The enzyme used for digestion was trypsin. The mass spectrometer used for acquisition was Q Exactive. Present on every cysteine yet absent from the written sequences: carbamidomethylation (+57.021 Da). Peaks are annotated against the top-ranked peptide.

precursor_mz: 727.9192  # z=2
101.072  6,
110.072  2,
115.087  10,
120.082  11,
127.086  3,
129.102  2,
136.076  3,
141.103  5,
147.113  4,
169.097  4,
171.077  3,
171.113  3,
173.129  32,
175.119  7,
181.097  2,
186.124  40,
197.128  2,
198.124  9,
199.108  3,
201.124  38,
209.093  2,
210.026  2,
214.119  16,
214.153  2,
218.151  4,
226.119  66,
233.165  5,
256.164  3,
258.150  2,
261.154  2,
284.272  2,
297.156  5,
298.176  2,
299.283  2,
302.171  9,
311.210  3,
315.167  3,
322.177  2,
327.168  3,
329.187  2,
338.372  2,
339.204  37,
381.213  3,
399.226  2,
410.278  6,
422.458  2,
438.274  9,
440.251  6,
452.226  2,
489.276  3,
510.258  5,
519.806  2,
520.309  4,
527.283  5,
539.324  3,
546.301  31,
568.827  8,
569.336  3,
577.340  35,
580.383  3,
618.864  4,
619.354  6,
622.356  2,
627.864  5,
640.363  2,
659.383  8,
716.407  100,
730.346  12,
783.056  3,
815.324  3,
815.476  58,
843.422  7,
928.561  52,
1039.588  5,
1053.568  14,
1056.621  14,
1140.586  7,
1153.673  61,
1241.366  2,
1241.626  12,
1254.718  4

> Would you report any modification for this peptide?
No reportable modification.

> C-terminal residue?
Arginine, written R.

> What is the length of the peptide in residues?
14 residues.

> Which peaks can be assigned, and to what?
175.119 -> y1 +R, 489.276 -> y4 +SQV, 546.301 -> y5 +G, 659.383 -> y6 +L, 716.407 -> y7 +G, 815.476 -> y8 +V, 928.561 -> y9 +L, 1056.621 -> y10 +Q, 1153.673 -> y11 +P, 577.340 -> y11^2, 1254.718 -> y12 +T, 627.864 -> y12^2, 201.124 -> b2 +SL, 302.171 -> b3 +T, 399.226 -> b4 +P, 527.283 -> b5 +Q, 640.363 -> b6 +L, 1039.588 -> y10-NH3, 519.806 -> y10-H2O^2, 568.827 -> y11-NH3^2, 618.864 -> y12-H2O^2, 619.354 -> y12-NH3^2, 381.213 -> b4-H2O, 510.258 -> b5-NH3, 622.356 -> b6-H2O, 173.129 -> a2, 171.113 -> internal GL, 181.097 -> internal TP-H2O, 198.124 -> internal PQ-CO, 199.108 -> internal TP, 226.119 -> internal PQ, 327.168 -> internal TPQ, 339.204 -> internal PQL, 438.274 -> internal PQLV, 440.251 -> internal LTPQ, 101.072 -> imm Q

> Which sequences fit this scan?
  SLTPQLVGLGSQVR (confidence 99%)
Looks chimeric with: NVTSPLLGYYEAK, 2+, precursor 727.88. Ions: 147.113 -> y1, 214.119 -> b2, 218.151 -> y2, 315.167 -> b3, 730.346 -> y6, 843.422 -> y7, 1053.568 -> y9